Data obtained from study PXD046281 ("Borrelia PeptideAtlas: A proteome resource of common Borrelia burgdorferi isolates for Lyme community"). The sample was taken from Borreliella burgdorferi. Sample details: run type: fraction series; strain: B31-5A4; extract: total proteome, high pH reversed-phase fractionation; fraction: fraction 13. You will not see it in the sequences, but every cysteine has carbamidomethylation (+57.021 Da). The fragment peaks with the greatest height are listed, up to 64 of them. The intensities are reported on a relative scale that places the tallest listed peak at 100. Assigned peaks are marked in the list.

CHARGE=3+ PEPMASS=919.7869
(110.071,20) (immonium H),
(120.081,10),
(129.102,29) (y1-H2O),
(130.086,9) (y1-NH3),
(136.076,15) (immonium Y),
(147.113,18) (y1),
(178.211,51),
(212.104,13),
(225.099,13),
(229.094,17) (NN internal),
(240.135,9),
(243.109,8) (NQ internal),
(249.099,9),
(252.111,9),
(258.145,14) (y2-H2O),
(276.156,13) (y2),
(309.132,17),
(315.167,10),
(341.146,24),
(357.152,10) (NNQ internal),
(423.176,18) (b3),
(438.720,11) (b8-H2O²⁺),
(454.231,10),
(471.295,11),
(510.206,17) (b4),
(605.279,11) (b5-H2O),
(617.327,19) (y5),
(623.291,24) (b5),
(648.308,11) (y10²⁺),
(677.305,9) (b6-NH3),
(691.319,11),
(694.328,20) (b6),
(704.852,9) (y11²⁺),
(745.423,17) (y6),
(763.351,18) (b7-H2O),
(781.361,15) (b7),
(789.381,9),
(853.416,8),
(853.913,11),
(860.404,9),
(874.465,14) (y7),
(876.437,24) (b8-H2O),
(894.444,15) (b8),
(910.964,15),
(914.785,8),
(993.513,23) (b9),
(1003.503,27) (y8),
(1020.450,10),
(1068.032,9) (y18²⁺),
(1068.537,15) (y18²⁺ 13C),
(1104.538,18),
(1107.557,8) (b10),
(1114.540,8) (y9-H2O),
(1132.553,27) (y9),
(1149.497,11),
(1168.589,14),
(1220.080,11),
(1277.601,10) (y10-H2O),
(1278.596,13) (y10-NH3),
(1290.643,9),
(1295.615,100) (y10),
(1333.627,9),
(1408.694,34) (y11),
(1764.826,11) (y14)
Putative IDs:
1) (+42.01)-QHN(+0.98)SIASLVNNQIYEEEKNNLEK (weak)
2) (+42.01)-Q(+0.98)HNSIASLVNNQIYEEEKNNLEK (weak)
Localization is not certain.